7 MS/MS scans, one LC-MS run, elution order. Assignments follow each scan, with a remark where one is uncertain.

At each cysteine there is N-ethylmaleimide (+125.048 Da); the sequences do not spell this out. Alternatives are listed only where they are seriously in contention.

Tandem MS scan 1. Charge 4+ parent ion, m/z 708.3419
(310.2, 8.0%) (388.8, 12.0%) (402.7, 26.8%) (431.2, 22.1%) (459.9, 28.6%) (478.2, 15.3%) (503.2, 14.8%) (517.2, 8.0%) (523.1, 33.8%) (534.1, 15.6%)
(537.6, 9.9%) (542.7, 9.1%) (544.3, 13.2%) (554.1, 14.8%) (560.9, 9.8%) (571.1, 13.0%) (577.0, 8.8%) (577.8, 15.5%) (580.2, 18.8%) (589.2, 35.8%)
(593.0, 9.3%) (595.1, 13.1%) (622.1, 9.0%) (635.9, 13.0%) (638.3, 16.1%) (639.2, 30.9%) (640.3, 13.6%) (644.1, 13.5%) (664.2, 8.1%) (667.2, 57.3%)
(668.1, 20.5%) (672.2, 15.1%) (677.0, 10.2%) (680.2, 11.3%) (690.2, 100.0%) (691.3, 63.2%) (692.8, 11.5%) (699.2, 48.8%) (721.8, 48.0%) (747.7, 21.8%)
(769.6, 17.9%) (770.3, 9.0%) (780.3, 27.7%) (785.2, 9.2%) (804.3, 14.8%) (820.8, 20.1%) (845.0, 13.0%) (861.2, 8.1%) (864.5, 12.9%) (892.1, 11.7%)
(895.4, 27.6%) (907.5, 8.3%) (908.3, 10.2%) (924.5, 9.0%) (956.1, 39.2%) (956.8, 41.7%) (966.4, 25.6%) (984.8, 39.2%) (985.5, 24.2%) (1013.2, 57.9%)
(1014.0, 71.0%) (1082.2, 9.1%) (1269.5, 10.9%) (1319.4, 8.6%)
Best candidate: RVLGQLHGGPSSCSATGTNRSDQYGR picked at isotope +1
How sure: good, 90%
Runners-up: n/a
Chemical formula: C115H185N41O41S
Cleavages seen: 10 of 25
Protein: Protease 1 (P15636)
Fragment ions:
b7(2+) 402.7
b8(2+) 431.2
b9(2+) 459.9
y4 523.1
y5 638.3
b6 667.2
b6 iso1 668.1
y20(3+) 721.8
b7 804.3
y14(2+) 820.8
y15(2+) 864.5
y25(3+) 892.1
y16(2+) 908.3
y17(2+) 956.8
y18(2+) 984.8
y19(2+) 1013.2
y20(2+) 1082.2

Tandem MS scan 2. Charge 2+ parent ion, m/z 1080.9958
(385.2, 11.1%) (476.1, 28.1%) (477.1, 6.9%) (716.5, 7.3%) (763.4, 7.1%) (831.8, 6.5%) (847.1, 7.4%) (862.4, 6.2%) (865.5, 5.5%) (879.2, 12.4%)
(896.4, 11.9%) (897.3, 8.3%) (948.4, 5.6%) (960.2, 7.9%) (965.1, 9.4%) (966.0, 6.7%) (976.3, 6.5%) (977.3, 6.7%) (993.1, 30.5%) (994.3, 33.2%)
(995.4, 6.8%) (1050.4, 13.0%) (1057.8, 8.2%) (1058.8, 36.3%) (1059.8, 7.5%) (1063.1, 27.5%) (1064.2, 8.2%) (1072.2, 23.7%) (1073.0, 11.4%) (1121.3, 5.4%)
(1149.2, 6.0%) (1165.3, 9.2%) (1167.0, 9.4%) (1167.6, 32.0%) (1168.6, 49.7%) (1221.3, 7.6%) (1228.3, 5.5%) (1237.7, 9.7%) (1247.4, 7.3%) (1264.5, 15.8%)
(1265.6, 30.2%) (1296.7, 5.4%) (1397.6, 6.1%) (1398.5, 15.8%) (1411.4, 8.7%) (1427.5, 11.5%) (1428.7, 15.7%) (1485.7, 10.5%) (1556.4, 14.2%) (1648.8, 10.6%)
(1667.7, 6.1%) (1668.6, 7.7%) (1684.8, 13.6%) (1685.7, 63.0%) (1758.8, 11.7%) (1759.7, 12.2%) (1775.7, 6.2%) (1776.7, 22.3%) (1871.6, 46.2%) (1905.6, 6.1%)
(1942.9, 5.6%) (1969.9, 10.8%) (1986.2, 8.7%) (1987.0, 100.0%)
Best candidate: RVEQYSTEATVYQEGEDR picked at isotope +1
How sure: good, 95%
Runners-up: n/a
Chemical formula: C90H138N26O36
Cleavages seen: 7 of 17
Fragment ions:
b3 385.2
y4 476.1
y4 iso1 477.1
b6 763.4
b7-NH3 847.1
y7-NH3 or y15-H2O(2+) 879.2
y7 896.4
y7 iso1 897.3
b8-NH3 976.3
y8-H2O 977.3
b8 or b17(2+) 993.1
y10-H2O 1149.2
b10 1165.3
y10 1167.6
b11-NH3 1247.4
b11 1264.5
y12 1397.6
b12 1427.5
b14-NH3 1667.7
b14-NH3 iso1 1668.6
b14 1684.8
y15-NH3 1758.8
y15-NH3 iso1 1759.7
y15 1775.7

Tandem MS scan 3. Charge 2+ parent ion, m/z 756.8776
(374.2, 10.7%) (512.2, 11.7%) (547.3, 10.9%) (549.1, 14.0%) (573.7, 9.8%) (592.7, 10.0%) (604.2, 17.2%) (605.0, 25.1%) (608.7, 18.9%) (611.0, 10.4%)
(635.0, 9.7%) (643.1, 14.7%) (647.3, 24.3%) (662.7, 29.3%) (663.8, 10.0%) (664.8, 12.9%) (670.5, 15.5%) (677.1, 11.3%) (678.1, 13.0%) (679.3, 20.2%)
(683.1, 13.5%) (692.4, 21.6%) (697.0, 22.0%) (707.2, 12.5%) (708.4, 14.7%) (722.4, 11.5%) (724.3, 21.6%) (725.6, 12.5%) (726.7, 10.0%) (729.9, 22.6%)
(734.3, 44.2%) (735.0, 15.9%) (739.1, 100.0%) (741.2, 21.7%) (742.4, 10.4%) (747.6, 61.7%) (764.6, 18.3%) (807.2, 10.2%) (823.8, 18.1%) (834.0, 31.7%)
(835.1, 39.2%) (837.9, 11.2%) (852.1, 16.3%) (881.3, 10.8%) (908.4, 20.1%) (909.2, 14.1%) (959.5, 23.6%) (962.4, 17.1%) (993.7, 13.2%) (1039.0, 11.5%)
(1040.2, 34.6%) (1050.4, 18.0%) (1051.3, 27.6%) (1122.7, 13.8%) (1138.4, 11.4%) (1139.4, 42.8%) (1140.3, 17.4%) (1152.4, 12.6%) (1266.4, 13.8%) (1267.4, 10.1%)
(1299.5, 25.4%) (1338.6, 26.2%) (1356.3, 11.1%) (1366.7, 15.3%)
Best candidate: GRFTSEMVMVQAR picked at isotope +1
How sure: tentative, 60%
Runners-up: n/a
Fragment ions:
y3 374.2
b5 549.1
y5 604.2
b6 678.1
precursor-H2O(2+) 747.6
y7 834.0
b8 908.4
b8 iso1 909.2
y9 1050.4
b10 1138.4
b11 1266.4
b11 iso1 1267.4

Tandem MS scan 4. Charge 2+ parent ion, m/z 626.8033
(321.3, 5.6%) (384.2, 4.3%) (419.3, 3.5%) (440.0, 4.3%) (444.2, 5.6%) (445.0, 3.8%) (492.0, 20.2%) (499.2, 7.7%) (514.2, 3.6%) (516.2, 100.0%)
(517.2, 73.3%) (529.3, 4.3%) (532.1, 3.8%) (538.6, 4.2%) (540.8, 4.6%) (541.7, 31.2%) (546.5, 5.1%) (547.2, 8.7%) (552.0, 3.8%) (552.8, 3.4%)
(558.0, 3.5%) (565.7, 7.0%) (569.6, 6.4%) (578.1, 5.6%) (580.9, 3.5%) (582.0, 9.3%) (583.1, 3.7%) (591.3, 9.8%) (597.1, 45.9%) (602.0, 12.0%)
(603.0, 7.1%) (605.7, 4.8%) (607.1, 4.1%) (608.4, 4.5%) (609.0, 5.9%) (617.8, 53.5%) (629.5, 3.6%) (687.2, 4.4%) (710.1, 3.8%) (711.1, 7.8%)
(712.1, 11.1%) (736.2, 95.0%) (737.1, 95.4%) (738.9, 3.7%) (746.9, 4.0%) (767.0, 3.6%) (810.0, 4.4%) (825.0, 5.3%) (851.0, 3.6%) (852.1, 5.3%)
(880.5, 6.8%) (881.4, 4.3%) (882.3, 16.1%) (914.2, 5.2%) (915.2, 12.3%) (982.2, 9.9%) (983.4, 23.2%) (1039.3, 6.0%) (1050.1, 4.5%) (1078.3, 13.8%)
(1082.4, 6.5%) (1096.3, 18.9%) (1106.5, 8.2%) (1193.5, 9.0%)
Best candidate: RLMDIGCYR picked at isotope +1
How sure: good, 95%
Runners-up: n/a
Chemical formula: C53H86N16O15S2
Cleavages seen: 2 of 8
Fragment ions:
y7(2+) 492.0
b4-NH3 499.2
b4 516.2
y5 736.2
y7 982.2
y8-NH3 1078.3

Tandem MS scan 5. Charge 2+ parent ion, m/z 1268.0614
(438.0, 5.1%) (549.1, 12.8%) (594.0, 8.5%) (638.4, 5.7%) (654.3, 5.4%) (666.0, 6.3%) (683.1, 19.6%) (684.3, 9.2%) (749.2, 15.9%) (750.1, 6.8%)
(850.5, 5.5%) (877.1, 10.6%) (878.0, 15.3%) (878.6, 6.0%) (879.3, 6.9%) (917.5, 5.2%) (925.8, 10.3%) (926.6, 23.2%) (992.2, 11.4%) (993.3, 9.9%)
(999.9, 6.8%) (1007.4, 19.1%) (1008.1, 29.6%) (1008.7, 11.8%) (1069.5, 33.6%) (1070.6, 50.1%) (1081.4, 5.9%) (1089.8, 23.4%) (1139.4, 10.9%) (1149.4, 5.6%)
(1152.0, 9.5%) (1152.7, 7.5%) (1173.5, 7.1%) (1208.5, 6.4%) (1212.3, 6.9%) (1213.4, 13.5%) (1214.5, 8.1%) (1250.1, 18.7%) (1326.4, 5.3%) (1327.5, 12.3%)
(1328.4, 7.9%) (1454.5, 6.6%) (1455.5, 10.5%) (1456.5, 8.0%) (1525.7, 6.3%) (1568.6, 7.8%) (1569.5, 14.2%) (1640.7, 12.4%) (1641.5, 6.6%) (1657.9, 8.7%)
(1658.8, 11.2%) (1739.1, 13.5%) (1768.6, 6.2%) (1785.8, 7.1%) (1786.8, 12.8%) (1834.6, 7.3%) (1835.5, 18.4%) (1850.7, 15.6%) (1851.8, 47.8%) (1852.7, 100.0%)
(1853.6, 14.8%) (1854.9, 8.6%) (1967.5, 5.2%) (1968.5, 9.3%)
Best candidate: GAEVYYPNAN[Deamidated]GANGYDGASISEEGK picked at isotope +1
How sure: tentative, 60%
Runners-up: GAEVYYPNANGAN[Deamidated]GYDGASISEEGK picked at isotope +1 (speculative, 25%)
Fragment ions (best match):
y5 549.1
b6 683.1
y7 749.2
y7 iso1 750.1
b8-NH3 or y9 877.1
y18(2+) 878.0
y19-H2O(2+) 917.5
y19(2+) 926.6
y10 992.2
y20(2+) 1008.1
y21(2+) 1089.8
y22(2+) 1139.4
b12 1208.5
y12 1212.3
y13 1326.4
y15 1454.5
y16 1569.5
y17 1640.7
y17 iso1 1641.5
b18-NH3 1768.6
b18 1785.8
y19-NH3 1834.6
y19 1851.8
b20-H2O 1967.5

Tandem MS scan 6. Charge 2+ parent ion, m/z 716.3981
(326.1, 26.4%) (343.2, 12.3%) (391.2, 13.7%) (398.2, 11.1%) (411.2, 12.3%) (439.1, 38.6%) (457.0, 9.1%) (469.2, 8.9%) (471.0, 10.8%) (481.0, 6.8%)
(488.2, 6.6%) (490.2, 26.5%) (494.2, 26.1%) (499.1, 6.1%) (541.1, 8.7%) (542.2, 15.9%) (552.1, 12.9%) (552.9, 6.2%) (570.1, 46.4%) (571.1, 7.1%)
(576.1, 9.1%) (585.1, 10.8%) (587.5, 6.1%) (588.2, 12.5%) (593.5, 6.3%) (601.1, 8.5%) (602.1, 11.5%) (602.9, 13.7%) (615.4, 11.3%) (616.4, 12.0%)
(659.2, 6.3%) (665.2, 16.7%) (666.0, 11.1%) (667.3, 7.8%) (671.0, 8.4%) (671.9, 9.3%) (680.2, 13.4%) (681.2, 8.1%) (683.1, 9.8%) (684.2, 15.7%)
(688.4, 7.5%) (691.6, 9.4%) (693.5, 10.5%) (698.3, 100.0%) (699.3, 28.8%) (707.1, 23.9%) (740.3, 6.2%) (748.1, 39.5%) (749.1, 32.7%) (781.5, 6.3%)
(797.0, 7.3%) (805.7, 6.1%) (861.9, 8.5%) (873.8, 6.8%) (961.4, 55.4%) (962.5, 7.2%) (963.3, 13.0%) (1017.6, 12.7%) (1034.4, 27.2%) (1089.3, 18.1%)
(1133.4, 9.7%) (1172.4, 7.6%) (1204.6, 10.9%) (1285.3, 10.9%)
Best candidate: NIAVATLGDSTQLK picked at isotope +1
How sure: firm, 98%
Runners-up: n/a
Chemical formula: C61H107N17O22
Cleavages seen: 6 of 13
Fragment ions:
b4 398.2
b5 469.2
a6 542.2
b6 570.1
b6 iso1 571.1
y5 576.1
y12-H2O(2+) 593.5
y6 691.6
precursor-H2O(2+) 707.1
b8 740.3
y7 748.1

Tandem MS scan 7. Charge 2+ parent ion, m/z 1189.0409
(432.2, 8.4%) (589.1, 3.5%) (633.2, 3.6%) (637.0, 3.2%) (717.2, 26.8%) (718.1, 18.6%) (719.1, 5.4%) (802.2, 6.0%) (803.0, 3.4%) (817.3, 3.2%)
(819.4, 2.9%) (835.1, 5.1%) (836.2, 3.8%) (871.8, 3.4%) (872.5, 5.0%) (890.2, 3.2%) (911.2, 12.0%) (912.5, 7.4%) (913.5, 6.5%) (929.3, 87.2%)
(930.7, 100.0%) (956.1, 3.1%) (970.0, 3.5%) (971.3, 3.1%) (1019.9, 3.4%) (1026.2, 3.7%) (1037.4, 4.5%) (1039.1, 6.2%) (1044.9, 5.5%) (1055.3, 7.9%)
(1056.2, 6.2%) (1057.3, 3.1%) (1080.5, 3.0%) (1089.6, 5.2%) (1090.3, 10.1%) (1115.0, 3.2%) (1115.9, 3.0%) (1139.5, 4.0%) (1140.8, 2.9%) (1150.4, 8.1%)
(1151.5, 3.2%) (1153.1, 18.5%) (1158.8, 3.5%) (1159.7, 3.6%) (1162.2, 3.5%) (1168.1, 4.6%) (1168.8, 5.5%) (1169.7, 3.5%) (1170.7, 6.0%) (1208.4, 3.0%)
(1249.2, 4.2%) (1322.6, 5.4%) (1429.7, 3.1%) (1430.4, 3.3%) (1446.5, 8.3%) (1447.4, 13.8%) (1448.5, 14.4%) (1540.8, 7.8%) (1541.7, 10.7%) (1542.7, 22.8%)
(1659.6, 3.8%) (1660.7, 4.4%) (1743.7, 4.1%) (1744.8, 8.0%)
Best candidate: VVTMSDSDGYIYDPDGIDREK picked at isotope +2
How sure: good, 90%
Runners-up: n/a
Chemical formula: C101H155N25O39S
Cleavages seen: 6 of 20
Fragment ions:
y3 432.2
b6 633.2
y6 717.2
b8-H2O 817.3
y15(2+) 871.8
y8-H2O 911.2
y8 929.3
b10-H2O 1037.4
b10 1055.3
b10 iso1 1056.2
b11-H2O 1150.4
b11-H2O iso1 1151.5
b13 1446.5
y13 1540.8

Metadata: Peptides were generated by digestion with trypsin. Peptides were fragmented with CID and the spectra were recorded on Orbitrap Fusion Lumos. Expect fragment mass errors of up to 0.5 m/z.